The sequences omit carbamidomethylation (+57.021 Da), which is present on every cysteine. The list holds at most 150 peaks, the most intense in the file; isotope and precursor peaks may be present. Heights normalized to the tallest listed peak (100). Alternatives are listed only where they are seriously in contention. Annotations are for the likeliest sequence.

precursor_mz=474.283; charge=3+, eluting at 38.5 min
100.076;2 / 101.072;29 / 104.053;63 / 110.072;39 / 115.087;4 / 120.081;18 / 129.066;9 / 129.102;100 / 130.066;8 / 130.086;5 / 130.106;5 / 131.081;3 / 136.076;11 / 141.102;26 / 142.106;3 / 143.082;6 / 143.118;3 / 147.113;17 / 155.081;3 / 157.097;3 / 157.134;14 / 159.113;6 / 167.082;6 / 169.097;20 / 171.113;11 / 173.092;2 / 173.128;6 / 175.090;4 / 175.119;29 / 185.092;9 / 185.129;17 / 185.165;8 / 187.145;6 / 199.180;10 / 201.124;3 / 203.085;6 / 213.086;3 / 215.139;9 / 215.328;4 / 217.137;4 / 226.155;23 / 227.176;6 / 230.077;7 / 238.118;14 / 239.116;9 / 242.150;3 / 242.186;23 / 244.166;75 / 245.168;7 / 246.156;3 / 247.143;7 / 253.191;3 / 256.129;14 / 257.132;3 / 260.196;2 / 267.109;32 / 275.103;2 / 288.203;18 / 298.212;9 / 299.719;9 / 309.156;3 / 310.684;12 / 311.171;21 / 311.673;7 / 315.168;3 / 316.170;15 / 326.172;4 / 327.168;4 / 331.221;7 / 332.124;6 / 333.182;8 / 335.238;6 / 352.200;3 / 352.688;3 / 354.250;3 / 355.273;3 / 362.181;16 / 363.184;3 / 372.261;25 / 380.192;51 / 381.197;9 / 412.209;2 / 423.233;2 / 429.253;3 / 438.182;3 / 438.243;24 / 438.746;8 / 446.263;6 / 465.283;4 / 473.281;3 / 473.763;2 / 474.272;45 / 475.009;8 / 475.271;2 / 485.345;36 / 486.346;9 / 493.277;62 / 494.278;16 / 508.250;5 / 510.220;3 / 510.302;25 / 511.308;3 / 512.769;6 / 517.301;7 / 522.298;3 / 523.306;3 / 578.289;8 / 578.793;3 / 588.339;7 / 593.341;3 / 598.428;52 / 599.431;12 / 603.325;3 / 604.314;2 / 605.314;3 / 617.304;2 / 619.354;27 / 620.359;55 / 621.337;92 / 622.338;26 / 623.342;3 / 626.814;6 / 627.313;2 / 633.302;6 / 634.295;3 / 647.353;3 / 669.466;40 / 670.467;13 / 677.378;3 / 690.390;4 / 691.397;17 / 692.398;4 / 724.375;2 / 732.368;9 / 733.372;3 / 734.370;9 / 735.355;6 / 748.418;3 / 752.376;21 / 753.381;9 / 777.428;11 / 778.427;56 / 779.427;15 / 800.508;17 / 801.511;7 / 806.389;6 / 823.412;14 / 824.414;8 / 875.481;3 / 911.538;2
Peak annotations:
- y1 +K, 147.113
- y2 +P, 244.166
- y3 +K, 372.261
- y4 +L, 485.345
- y5 +L, 598.428
- y5²⁺, 299.719
- y6 +A, 669.466
- y6²⁺, 335.238
- y7 +M, 800.508
- b2 +HE, 267.109
- b3 +I, 380.192
- b4 +L, 493.277
- b4²⁺, 247.143
- b5 +Q, 621.337
- b5²⁺, 311.171
- b6 +M, 752.376
- b7 +A, 823.412
- b7²⁺, 412.209
- y1-H2O, 129.102
- y1-NH3, 130.086
- y2-H2O, 226.155
- y3-H2O, 354.250
- y8-NH3, 911.538
- b3-H2O, 362.181
- b5-H2O, 603.325
- b5-NH3, 604.314
- b6-H2O, 734.370
- b6-NH3, 735.355
- b7-NH3, 806.389
- a2, 239.116
- a3, 352.200
- a4, 465.283
- a5, 593.341
- int. AL-CO, 157.134
- int. MA-CO, 175.090
- int. AL, 185.129
- int. IL-CO, 199.180
- int. MA, 203.085
- int. IL, 227.176
- int. LQ, 242.150
- int. LK, 242.186
- int. ALL, 298.212
- int. MAL, 316.170
- int. LLK, 355.273
- int. MALL, 429.253
- imm Q, 101.072
- imm M, 104.053
- imm H, 110.072
- y1-H2O+i, 130.106
- y2+i, 245.168
- b5²⁺+i, 311.673
- b3-H2O+i, 363.184
- b3+i, 381.197
- y4+i, 486.346
- b4+i, 494.278
- y5+i, 599.431
- b5+i, 622.338
- b5+2i, 623.342
- y6+i, 670.467
- b6+i, 753.381
- y7+i, 801.511
- b7+i, 824.414
Proposed sequence: HEILQMALLKPK - 0.99
Share of listed intensity explained: 60%
Cleavages seen: 10 of 11
Measured neutral mass: 1419.827 Da

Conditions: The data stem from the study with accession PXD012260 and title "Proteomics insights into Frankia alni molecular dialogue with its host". Sample species: Frankia alni ACN14a. Sample details: strain: ACN14a. Proteolysis was carried out with trypsin. The spectra were recorded on Q Exactive.